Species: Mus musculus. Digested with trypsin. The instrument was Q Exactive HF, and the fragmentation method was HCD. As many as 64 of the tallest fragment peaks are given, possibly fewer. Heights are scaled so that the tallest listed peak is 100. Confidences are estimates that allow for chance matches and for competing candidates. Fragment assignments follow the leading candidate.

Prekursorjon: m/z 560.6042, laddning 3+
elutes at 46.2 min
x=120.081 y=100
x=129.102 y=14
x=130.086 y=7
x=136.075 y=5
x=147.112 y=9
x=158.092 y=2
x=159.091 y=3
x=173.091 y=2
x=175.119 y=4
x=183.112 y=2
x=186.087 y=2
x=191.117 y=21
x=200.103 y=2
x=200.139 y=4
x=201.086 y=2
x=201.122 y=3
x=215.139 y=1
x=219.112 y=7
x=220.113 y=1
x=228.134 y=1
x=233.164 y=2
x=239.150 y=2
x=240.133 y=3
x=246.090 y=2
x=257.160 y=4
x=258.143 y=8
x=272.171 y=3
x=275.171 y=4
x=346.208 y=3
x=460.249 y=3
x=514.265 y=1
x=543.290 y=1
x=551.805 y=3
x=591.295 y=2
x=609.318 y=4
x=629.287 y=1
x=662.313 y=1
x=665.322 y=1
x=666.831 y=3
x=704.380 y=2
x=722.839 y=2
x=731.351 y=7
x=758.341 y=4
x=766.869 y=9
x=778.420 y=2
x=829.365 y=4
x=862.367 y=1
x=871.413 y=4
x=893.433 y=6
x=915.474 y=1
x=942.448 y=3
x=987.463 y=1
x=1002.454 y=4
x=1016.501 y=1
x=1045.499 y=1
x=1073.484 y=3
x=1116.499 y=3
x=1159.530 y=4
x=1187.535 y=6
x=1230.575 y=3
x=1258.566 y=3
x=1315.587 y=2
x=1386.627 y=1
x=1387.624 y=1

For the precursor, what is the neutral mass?
1678.791 Da, found by subtracting 1.00728 from the m/z and multiplying the difference by 3.

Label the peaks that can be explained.
y1: 147.112
y2: 275.171
y3: 346.208
y4: 460.249
y5: 591.295
y6: 704.380
y9(2+): 551.805
y10(2+): 609.318
y11(2+): 666.831
y12(2+): 731.351
y13(2+): 766.869
b2: 219.112
y1-18: 129.102
y1-17: 130.086
y2-18: 257.160
y2-17: 258.143
y9-17(2+): 543.290
y12-17(2+): 722.839
b12-18: 1387.624
b13-18(2+): 758.341
a2: 191.117
int. NA-28: 158.092
int. AE-28: 173.091
int. NA: 186.087
int. AQ: 200.103
int. AE: 201.086
int. MN: 246.090
int. DRIE: 514.265
imm. F: 120.081

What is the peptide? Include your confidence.
FAEDDRIELMNAQK
How sure: very strong
Other contenders: none

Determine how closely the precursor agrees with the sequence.
Theoretical m/z 560.6068; mass error -4.6 ppm.

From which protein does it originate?
Meiosis-specific nuclear structural protein 1 (Mns1, Q61884), residues 383 to 396.

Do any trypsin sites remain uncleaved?
Missed cleavages: 1; C-terminal to R6.

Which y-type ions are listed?
y1, y2, y3, y4, y5, y6, y9, y10, y11, y12 and y13.